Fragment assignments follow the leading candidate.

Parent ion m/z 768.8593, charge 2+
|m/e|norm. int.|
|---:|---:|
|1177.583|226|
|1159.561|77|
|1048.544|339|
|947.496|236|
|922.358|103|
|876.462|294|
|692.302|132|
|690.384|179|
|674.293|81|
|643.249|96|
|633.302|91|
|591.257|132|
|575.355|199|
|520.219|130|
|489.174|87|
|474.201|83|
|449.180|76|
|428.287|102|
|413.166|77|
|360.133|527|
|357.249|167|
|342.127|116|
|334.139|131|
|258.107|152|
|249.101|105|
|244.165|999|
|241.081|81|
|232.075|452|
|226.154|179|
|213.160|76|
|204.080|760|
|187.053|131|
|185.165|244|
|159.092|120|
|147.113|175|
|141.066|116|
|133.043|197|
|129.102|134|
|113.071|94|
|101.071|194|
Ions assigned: {"imm(Q)": 101.071, "y1-H2O": 129.102, "a1": 133.043, "y1": 147.113, "imm(W)": 159.092, "a2": 204.080, "y2-H2O": 226.154, "b2": 232.075, "y2": 244.165, "int. QE": 258.107, "int. DFA": 334.139, "b3-H2O": 342.127, "y3": 357.249, "b3": 360.133, "y4": 428.287, "int. WDF": 449.180, "int. TAWD": 474.201, "b4": 489.174, "int. AWDF": 520.219, "y5": 575.355, "b6-H2O": 643.249, "y6": 690.384, "y7": 876.462, "y8": 947.496, "y9": 1048.544, "y10": 1177.583}
Best match: C(cam)AQETAWDFALPK
Confidence in the match: 0.99
Molecular formula: C69H101N17O21S; Precursor error: -2.5 ppm; Share of listed intensity explained: 80%; Backbone bonds with an ion: 11 of 12; Measured neutral mass: 1535.704 Da

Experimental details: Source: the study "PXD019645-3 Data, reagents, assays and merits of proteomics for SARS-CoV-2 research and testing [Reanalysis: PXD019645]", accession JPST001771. Sample details: material: cells. The proteins had been digested by trypsin. Acquired on Orbitrap Fusion Lumos.